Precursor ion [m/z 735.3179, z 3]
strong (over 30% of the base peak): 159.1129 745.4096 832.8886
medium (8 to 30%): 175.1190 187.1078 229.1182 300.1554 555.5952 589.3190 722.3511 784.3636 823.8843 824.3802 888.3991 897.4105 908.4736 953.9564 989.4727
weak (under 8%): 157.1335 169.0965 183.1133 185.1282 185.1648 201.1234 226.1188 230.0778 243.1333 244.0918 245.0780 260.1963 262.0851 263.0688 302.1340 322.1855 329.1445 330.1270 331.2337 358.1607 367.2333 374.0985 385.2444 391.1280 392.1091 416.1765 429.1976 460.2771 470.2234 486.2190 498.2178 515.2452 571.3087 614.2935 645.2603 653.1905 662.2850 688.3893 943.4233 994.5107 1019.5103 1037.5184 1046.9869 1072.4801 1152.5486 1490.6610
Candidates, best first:
1. SVDNVM[+15.9949]NEM[+15.9949]DEYGVEEALK | confident
Modifications: oxidation on M6 and oxidation on M9 | Chemical formula: C90H142N22O38S2 | Monoisotopic mass: 2202.9297 Da | Precursor error: +1.0 ppm | Share of listed intensity explained: 37% | Backbone bonds with an ion: 14 of 18 | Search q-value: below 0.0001 | Species: Frankia alni | Order not fixed by the main ion series: S1-V2, N7-M9, L18-K19
Fragment matches: 745.4096 = y7, 159.1129 = a2, 908.4736 = y8, 589.3190 = y5, 187.1078 = b2, 331.2337 = y3, 460.2771 = y4, 1152.5486 = y10, 515.2452 = b5, 429.1976 = internal-VEEA, 688.3893 = y6, 391.1280 = internal-M[+15.9949]NE, 330.1270 = internal-EEA, 260.1963 = y2, 1037.5184 = y9, 416.1765 = b4, 329.1445 = internal-VDN, 498.2178 = b5-NH3, 302.1340 = b3, 662.2850 = b6, 1019.5103 = y9-H2O, 392.1091 = internal-EM[+15.9949]D, 571.3087 = y5-H2O, 358.1607 = internal-VEE, 169.0965 = b2-H2O, 645.2603 = b6-NH3

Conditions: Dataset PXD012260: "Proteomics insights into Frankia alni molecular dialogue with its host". This sample is of Frankia alni ACN14a origin. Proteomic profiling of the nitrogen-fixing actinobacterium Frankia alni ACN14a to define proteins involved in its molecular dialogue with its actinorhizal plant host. The sample: strain: ACN14a. The protease here was trypsin. MS/MS acquired on Q Exactive.